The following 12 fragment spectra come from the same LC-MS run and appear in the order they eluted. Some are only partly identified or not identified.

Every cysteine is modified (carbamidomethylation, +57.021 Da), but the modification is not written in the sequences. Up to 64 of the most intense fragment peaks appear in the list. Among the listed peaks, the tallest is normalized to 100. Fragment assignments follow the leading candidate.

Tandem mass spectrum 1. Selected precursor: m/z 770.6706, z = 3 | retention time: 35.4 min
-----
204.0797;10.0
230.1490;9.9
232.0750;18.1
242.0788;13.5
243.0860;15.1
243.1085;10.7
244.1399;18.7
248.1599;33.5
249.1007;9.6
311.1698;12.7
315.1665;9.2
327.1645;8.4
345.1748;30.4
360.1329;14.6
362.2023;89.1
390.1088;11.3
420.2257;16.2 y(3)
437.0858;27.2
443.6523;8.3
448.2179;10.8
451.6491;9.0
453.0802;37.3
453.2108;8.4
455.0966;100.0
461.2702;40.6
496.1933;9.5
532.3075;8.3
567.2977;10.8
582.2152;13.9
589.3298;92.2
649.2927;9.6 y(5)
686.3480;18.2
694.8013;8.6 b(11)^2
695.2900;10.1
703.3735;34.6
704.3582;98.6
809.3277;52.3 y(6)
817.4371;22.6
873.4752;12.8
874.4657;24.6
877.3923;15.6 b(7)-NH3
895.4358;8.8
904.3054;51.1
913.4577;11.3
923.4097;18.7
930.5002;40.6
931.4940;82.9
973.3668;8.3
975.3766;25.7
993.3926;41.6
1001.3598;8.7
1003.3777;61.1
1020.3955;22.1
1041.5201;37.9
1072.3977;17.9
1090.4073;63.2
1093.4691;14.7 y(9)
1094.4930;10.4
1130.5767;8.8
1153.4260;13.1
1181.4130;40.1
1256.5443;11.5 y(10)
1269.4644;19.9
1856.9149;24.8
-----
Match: KIEEQHECYGNICNDCIK, probability 90%
Monoisotopic mass: 2308.9875 Da | Intensity explained: 8%

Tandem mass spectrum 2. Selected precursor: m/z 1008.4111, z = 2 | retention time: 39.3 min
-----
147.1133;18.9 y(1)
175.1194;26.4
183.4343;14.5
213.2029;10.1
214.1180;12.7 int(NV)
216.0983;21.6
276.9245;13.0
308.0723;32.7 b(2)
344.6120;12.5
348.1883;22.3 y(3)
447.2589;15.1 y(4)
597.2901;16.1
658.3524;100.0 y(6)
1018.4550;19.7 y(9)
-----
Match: CM(+15.99)TCGVCLEACPNVNSK, probability 90%
Monoisotopic mass: 2014.8039 Da | Intensity explained: 66%

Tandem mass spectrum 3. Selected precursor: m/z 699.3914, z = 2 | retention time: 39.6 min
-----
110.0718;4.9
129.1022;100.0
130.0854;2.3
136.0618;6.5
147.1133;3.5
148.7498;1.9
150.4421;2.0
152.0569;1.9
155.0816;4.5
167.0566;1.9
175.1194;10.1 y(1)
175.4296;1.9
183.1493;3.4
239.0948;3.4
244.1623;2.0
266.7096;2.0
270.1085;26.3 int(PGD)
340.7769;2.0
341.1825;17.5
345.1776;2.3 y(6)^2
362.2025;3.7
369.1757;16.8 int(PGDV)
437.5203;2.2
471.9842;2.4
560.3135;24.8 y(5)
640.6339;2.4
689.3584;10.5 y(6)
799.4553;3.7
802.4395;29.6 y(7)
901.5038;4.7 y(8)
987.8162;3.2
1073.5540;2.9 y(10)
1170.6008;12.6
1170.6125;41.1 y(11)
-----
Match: VKPGDVLEGTVQR, probability 98%
Monoisotopic mass: 1396.7674 Da | Intensity explained: 47%

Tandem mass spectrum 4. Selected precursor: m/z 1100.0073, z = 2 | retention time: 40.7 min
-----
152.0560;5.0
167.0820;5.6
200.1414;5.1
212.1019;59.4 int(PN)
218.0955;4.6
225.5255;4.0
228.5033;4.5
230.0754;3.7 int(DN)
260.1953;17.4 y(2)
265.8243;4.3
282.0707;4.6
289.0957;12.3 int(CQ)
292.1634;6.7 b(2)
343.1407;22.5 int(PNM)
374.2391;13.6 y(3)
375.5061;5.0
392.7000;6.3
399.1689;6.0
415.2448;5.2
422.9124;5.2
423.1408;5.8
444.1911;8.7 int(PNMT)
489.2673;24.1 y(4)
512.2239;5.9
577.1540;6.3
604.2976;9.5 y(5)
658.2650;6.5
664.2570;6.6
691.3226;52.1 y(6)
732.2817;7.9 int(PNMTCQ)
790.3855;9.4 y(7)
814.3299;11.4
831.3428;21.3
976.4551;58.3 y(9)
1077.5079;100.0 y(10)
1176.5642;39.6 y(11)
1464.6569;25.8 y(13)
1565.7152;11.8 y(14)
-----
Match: YKPNMTCQVTGEVSDDNLK, probability 99%
Monoisotopic mass: 2197.9984 Da | Intensity explained: 79%

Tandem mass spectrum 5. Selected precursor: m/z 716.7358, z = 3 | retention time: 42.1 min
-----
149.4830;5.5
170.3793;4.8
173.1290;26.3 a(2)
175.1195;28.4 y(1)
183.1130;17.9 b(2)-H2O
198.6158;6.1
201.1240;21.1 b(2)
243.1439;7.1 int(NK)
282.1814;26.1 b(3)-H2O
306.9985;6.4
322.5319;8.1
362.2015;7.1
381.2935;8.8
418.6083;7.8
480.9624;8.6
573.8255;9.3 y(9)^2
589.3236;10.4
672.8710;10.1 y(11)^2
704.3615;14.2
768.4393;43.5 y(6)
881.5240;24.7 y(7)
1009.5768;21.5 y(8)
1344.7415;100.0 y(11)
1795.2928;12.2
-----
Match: VTVVNKYPTHQIITELHR, probability 90%
Monoisotopic mass: 2147.1851 Da | Intensity explained: 77%

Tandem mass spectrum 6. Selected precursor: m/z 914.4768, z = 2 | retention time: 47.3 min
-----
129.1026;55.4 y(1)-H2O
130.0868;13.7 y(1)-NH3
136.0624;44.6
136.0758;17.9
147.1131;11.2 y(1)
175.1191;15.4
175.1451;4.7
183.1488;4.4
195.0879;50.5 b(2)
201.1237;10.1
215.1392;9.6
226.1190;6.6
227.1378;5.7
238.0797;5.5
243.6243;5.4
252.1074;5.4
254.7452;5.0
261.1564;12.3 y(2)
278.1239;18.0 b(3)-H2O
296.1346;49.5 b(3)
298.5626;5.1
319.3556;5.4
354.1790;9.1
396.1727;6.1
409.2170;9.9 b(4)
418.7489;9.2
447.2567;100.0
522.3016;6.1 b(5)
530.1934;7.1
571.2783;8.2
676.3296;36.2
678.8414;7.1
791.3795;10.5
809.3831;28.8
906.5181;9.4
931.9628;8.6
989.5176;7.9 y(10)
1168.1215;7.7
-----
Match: GHTLITTDGTTLLGADNK, probability 90%
Monoisotopic mass: 1826.9374 Da | Intensity explained: 37%

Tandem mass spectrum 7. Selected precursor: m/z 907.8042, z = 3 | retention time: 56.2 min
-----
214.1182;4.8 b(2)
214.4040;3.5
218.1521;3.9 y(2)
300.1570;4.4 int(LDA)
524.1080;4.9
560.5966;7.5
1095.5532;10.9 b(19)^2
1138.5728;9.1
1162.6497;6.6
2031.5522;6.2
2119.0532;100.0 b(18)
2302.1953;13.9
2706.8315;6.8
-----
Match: VNVAIREGEFERNQTFLDAISNAK, probability 60%

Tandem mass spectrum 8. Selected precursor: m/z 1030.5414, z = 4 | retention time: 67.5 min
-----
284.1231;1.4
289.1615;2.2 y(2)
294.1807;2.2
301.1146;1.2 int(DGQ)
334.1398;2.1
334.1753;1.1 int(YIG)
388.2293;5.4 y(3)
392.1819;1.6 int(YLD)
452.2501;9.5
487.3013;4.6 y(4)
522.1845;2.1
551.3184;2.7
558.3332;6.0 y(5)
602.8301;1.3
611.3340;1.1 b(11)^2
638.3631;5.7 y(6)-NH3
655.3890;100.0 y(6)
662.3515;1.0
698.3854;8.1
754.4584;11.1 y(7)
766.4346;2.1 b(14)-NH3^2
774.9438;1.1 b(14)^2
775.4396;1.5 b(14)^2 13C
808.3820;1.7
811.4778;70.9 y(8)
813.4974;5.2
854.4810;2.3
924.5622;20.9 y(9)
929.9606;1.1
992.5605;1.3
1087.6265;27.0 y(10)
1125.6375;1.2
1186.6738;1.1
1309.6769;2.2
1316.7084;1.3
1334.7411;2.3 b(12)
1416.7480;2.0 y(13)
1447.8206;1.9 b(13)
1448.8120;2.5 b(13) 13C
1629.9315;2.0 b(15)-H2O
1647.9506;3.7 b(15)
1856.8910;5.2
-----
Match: ITKAILHNENSILTVSTYLDGQYGADDVYIGVPAVVNR, probability 90%
Monoisotopic mass: 4118.1324 Da | Intensity explained: 84%

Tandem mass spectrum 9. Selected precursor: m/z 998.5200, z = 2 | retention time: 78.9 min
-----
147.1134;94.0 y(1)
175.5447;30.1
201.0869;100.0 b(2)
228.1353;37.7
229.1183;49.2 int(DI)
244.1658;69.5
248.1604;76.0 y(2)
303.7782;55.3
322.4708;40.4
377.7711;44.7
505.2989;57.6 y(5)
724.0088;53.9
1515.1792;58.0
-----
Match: EAISMVYNDIELLGSITK, probability 60%

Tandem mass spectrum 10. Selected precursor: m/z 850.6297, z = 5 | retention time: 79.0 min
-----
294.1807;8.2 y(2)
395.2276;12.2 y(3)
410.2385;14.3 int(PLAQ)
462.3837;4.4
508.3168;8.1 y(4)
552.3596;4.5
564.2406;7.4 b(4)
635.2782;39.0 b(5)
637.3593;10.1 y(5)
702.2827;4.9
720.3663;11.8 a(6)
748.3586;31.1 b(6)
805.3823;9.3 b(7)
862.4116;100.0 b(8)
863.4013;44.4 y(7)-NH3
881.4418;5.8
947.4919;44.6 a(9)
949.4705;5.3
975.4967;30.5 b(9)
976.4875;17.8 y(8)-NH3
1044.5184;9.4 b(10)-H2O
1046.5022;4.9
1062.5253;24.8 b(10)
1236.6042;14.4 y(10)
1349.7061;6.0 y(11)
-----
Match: DRYEAIGGISPLAQITEQQAHNLEQHLNEIQDEITFK, probability 90%
Monoisotopic mass: 4248.1087 Da | Intensity explained: 94%

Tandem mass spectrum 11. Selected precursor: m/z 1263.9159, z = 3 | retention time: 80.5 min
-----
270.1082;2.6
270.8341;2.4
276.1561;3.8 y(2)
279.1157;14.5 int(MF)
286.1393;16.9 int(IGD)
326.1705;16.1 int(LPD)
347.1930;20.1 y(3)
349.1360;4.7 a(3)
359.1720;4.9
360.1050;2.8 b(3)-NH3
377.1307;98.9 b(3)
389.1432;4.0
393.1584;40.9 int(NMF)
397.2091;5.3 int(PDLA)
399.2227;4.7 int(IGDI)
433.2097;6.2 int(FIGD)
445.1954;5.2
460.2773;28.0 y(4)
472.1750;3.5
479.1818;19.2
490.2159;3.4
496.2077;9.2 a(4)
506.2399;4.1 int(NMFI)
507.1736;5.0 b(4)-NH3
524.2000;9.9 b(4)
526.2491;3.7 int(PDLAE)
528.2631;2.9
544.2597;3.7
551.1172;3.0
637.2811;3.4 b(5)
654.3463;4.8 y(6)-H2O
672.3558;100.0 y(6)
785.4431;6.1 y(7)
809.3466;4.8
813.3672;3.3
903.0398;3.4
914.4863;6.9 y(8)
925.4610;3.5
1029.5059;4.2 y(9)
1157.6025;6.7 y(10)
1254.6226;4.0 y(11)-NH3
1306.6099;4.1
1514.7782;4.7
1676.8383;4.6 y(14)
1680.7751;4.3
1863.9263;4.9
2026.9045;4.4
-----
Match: MNMFIGDILEEYNQNDWYELNKDELPDLAEK, probability 90%
Monoisotopic mass: 3788.7226 Da | Intensity explained: 83%

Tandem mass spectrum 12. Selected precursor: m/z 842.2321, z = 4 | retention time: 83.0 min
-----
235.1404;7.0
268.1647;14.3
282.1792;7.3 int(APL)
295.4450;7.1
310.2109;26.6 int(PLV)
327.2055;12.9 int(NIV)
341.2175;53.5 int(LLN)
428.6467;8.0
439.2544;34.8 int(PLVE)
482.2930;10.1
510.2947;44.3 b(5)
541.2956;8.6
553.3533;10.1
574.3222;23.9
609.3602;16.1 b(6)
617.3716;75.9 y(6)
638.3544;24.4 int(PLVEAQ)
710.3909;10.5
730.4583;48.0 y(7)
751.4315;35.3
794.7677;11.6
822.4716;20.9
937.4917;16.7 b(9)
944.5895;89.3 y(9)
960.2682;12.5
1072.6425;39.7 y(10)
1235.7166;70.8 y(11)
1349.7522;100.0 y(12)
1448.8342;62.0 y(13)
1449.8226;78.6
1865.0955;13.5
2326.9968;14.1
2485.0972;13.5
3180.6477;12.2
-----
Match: VEAPLVEAQLIETALLNIVNYQTLIATKAAR, probability 90%
Monoisotopic mass: 3364.8970 Da | Intensity explained: 70%

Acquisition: Conditions of this sample: organism: Bacillus sp. Digestion protease: trypsin.